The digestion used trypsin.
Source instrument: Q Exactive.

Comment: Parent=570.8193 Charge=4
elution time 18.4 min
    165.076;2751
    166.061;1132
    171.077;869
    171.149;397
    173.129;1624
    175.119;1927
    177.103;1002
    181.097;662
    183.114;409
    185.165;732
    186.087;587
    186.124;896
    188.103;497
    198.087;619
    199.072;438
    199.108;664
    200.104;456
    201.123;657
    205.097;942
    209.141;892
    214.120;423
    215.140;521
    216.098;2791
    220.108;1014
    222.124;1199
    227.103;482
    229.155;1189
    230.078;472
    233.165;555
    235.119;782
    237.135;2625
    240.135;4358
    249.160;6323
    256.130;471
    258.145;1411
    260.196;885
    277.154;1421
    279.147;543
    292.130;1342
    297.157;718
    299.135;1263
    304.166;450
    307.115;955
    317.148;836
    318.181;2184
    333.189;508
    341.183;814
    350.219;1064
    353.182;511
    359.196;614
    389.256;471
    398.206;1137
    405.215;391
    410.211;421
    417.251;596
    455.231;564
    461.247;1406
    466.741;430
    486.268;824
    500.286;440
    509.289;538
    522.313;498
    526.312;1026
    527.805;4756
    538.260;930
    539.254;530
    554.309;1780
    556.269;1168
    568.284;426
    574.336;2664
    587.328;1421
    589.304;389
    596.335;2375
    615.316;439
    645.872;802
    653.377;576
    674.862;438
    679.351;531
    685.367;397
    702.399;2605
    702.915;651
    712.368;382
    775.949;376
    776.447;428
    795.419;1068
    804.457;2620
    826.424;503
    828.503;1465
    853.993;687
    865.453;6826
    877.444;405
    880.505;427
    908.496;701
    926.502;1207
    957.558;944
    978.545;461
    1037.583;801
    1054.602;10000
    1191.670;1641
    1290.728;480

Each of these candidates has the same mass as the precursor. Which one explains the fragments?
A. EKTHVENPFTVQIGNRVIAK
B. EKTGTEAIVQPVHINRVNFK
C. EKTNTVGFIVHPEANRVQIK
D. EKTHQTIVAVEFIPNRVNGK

Which one? C, EKTNTVGFIVHPEANRVQIK. How many b and y ions match? 3 for A, 2 for B, 16 for C and 6 for D.

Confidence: confident, 99%
Fragment assignments: 1054.602 y9; 527.805 y9^2; 240.135 b2-H2O; 804.457 y14^2; 702.399 y12^2; 596.335 y10^2; 318.181 internal-GFI; 1191.670 y10; 828.503 y7; 587.328 y10-H2O^2; 258.145 b2; 299.135 internal-TNT-H2O; 556.269 b5-H2O; 350.219 internal-IVH; 957.558 y8; 260.196 y2; 317.148 internal-TNT; 341.183 b3-H2O; 645.872 y11^2; 1037.583 y9-NH3; 853.993 y15^2; 359.196 b3; 417.251 internal-VGFI; 455.231 b4-H2O; 1290.728 y11; 304.166 internal-VGF; 776.447 y13^2 M+1; 568.284 internal-PEANR; 877.444 b8; 405.215 internal-TVGF; 712.368 b7-H2O; 775.949 y13^2